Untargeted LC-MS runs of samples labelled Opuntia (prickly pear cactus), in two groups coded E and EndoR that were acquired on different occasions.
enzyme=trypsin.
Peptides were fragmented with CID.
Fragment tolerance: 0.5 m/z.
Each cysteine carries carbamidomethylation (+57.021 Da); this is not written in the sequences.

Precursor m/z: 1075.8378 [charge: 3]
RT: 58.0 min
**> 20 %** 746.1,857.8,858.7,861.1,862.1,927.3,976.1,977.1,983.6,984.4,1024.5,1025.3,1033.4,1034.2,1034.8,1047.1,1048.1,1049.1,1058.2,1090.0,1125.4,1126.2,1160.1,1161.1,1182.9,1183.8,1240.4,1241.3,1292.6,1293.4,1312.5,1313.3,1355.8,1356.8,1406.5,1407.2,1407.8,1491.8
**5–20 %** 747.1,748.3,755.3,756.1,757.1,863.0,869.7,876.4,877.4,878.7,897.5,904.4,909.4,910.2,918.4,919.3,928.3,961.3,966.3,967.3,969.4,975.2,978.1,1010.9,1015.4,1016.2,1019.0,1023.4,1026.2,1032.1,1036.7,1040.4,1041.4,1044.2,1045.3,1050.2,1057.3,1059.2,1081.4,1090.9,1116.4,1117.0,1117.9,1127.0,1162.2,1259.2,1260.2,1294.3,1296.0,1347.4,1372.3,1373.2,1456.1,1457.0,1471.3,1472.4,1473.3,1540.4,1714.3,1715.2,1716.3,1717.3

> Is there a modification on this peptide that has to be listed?
No, there is none to report.

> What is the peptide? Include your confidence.
  NEAVTSPNQDGHINNYVLVLADDPDSDNAK, probability 0.99

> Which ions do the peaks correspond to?
mz,ion
746.1,y7+
747.1,y7+ 13C
861.1,y8+
927.3,b17++
976.1,y9+
977.1,y9+ 13C
984.4,b18++
1033.4,b19++
1047.1,y10+
1048.1,y10+ 13C
1090.0,b20++
1125.4,b21++
1160.1,y11+
1161.1,y11+ 13C
1182.9,b22++
1240.4,b23++
1259.2,y12+
1260.2,y12+ 13C
1312.5,y24++
1355.8,y25++
1372.3,y13+
1373.2,y13+ 13C
1406.5,y26++
1456.1,y27++
1471.3,y14+

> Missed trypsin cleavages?
None present.

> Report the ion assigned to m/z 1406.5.
The peak at m/z 1406.5 is assigned to y26++, which represents the last 26 residues (TSPNQDGHINNYVLVLADDPDSDNAK), charge 2+.

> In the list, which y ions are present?
y7, y8, y9, y10, y11, y12, y13, y14, y24, y25, y26 and y27.